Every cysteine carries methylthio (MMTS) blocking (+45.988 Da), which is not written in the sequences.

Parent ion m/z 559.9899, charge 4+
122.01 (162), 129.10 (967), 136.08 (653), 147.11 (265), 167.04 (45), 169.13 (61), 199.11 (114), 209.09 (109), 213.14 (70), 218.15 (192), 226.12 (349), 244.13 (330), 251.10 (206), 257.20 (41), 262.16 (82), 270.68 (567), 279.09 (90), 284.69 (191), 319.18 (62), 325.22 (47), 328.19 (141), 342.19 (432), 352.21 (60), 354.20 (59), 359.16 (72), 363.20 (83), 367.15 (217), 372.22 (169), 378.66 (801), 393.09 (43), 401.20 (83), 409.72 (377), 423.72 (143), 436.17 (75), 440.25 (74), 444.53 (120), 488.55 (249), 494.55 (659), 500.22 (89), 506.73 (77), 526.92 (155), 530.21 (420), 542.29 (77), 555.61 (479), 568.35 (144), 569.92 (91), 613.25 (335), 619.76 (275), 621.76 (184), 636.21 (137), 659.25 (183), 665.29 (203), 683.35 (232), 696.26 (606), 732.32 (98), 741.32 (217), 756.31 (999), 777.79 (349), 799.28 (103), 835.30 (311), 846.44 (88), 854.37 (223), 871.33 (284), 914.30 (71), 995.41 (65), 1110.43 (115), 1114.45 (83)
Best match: DKKPVDYCQDKDPEYCAK
Assignment confidence: 0.99
Molecular formula: C94H145N23O32S4 | Precursor mass error: -0.2 ppm | Matched intensity: 69% | Bonds covered: 15 of 17 | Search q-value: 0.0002 | Species: Heligmosomoides polygyrus | Order taken from the database: D1-K2, P4-V5
What each peak is: {"129.10": "y1-H2O", "136.08": "immonium Y", "147.11": "y1", "218.15": "y2", "226.12": "b2-H2O", "244.13": "b2", "257.20": "internal-KK", "325.22": "internal-KPV", "342.19": "b6++", "359.16": "internal-DKD", "367.15": "y3", "372.22": "b3", "378.66": "y6++", "393.09": "internal-CQD", "423.72": "b7++", "436.17": "y7++", "494.55": "b12+++", "500.22": "y8++", "530.21": "y4", "568.35": "b5", "569.92": "b14+++", "613.25": "y10-NH3++", "619.76": "b10++", "621.76": "y10++", "659.25": "y5", "696.26": "y11++", "732.32": "b12-H2O++", "741.32": "b12++", "756.31": "y6", "777.79": "y12++", "835.30": "y13++", "846.44": "b7", "854.37": "b14++", "871.33": "y7", "1114.45": "y9"}

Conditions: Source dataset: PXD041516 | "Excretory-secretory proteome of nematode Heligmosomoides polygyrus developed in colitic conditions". The biological source of the sample is Heligmosomoides polygyrus bakeri. Recorded for this sample: material: excretory-secretory products; time: L4 stage (6 days post infection). The peptides come from proteins digested with trypsin. Mass spectrometer used: LTQ Orbitrap Elite.